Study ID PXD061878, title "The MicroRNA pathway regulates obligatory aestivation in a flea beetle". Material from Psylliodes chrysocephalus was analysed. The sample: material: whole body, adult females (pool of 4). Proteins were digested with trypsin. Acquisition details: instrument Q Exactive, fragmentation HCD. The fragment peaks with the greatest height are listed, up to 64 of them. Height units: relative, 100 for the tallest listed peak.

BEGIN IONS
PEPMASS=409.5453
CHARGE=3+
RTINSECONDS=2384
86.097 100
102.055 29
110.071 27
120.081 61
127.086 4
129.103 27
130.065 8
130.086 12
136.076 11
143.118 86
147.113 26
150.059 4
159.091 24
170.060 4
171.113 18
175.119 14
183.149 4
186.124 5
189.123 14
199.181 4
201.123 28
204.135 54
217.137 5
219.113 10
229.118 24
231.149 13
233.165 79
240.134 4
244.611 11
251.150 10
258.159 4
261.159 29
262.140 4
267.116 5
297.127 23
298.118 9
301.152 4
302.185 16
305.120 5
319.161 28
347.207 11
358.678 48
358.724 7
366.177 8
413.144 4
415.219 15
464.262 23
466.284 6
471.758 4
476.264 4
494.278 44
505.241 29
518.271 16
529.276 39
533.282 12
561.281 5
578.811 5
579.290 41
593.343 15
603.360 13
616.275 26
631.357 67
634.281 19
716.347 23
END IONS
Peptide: KFAFVEWDGK
Reliability: 99%
Modifications: none | Chemical formula: C60H83N13O15 | Mass error: +0.7 ppm | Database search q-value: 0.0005 | Organism: Psylliodes chrysocephalus | Residues the ladder does not order: K1-A3
Assignments: 102.06 = E immonium, 120.08 = F immonium, 129.10 = y1-H2O, 130.09 = y1-NH3, 147.11 = y1, 159.09 = W immonium, 186.12 = y2-H2O, 204.14 = y2, 244.61 = y4-NH3^2, 258.16 = b2-H2O, 301.15 = y3-H2O, 319.16 = y3, 347.21 = b3, 466.28 = a4, 476.26 = b4-H2O, 494.28 = b4, 505.24 = y4, 593.34 = b5, 616.28 = y5-H2O, 634.28 = y5